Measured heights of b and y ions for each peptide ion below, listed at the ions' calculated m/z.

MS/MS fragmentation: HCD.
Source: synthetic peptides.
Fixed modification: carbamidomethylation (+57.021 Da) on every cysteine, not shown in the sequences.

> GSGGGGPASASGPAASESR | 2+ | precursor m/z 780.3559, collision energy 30
-----
#1 175.119:6 <y1+>
#2 262.151:18 <y2+>
#3 478.226:31 <y4+>
#4 549.263:13 <y5+>
#5 594.286:47 <y13++>
#6 622.797:16 <y14++>
#7 628.269:14 <b9+>
#8 699.306:8 <b10+>
#9 717.353:32 <y7+>
#10 774.374:68 <y8+>
#11 786.338:9 <b11+>
#12 843.359:7 <b12+>
#13 861.406:100 <y9+>
#14 932.443:75 <y10+>
#15 1019.475:76 <y11+>
#16 1090.512:15 <y12+>
#17 1187.565:41 <y13+>
#18 1244.587:7 <y14+>
-----

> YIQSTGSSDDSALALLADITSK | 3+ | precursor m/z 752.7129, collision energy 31
-----
#1 147.113:22 <y1+>
#2 234.145:20 <y2+>
#3 277.155:16 <b2+>
#4 335.193:32 <y3+>
#5 374.216:3 <y7++>
#6 405.213:9 <b3+>
#7 448.277:17 <y4+>
#8 563.304:36 <y5+>
#9 634.341:100 <y6+>
#10 650.314:3 <b6+>
#11 747.425:88 <y7+>
#12 860.509:67 <y8+>
#13 931.546:63 <y9+>
#14 1044.630:13 <y10+>
#15 1141.464:3 <b11+>
#16 1212.501:20 <b12+>
#17 1317.726:4 <y13+>
#18 1325.586:3 <b13+>
#19 1396.623:4 <b14+>
-----

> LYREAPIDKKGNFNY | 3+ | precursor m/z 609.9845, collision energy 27
-----
#1 182.081:53 <y1+>
#2 277.155:2 <b2+>
#3 296.124:17 <y2+>
#4 317.171:14 <b5++>
#5 365.698:100 <b6++>
#6 422.240:10 <b7++>
#7 433.256:4 <b3+>
#8 435.727:19 <y7++>
#9 443.193:2 <y3+>
#10 479.753:10 <b8++>
#11 493.241:5 <y8++>
#12 543.801:3 <b9++>
#13 562.298:9 <b4+>
#14 598.309:25 <y10++>
#15 607.848:9 <b10++>
#16 633.336:68 <b5+>
#17 633.828:5 <y11++>
#18 636.359:5 <b11++>
#19 693.380:15 <b12++>
#20 730.388:5 <b6+>
#21 742.352:10 <y6+>
#22 766.915:55 <b13++>
#23 776.399:2 <y13++>
#24 823.936:53 <b14++>
#25 843.472:15 <b7+>
#26 857.931:2 <y14++>
#27 870.447:4 <y7+>
#28 958.499:28 <b8+>
#29 985.474:13 <y8+>
#30 1086.594:4 <b9+>
#31 1098.558:2 <y9+>
-----

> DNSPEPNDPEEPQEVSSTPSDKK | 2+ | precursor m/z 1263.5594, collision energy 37
-----
#1 147.113:6 <y1+>
#2 230.077:40 <b2+>
#3 275.208:37 <y2+>
#4 317.109:21 <b3+>
#5 390.235:9 <y3+>
#6 414.162:3 <b4+>
#7 477.267:8 <y4+>
#8 543.205:11 <b5+>
#9 574.320:100 <y5+>
#10 640.257:18 <b6+>
#11 675.367:20 <y6+>
#12 762.399:19 <y7+>
#13 829.399:11 <y15++>
#14 849.431:51 <y8+>
#15 948.500:19 <y9+>
#16 992.461:11 <y18++>
#17 1077.542:11 <y10+>
#18 1302.654:61 <y12+>
#19 1431.696:8 <y13+>
#20 1657.792:20 <y15+>
-----

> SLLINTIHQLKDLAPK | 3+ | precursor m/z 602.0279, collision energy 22
-----
#1 147.113:1 <y1+>
#2 201.123:28 <b2+>
#3 244.166:5 <y2+>
#4 314.207:20 <b3+>
#5 336.208:1 <y6++>
#6 427.292:5 <b4+>
#7 428.287:5 <y4+>
#8 456.779:3 <y8++>
#9 525.309:4 <y9++>
#10 581.851:2 <y10++>
#11 632.375:8 <y11++>
#12 671.409:1 <y6+>
#13 688.898:7 <b12++>
#14 689.396:50 <y12++>
#15 745.938:64 <y13++>
#16 780.959:4 <b14++>
#17 802.480:100 <y14++>
#18 829.485:1 <b15++>
#19 1049.610:1 <y9+>
-----

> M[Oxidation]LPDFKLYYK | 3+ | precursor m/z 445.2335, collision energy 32
-----
#1 147.113:100 <y1+>
#2 261.127:17 <b2+>
#3 310.176:52 <y2+>
#4 431.247:30 <y6++>
#5 473.239:31 <y3+>
#6 488.761:14 <y7++>
#7 586.324:78 <y4+>
#8 714.419:15 <y5+>
#9 861.487:26 <y6+>
-----

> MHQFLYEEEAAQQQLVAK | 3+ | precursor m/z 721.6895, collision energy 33
-----
#1 147.113:55 <y1+>
#2 218.150:100 <y2+>
#3 269.107:43 <b2+>
#4 317.218:49 <y3+>
#5 397.165:44 <b3+>
#6 430.302:27 <y4+>
#7 539.737:8 <b8++>
#8 544.234:50 <b4+>
#9 558.361:36 <y5+>
#10 639.777:7 <b10++>
#11 657.318:91 <b5+>
#12 686.420:55 <y6+>
#13 803.354:10 <b13++>
#14 814.478:53 <y7+>
#15 820.381:71 <b6+>
#16 885.515:79 <y8+>
#17 949.424:67 <b7+>
#18 956.552:47 <y9+>
#19 1078.466:56 <b8+>
#20 1085.595:10 <y10+>
#21 1207.509:13 <b9+>
#22 1214.638:9 <y11+>
#23 1349.583:9 <b11+>
-----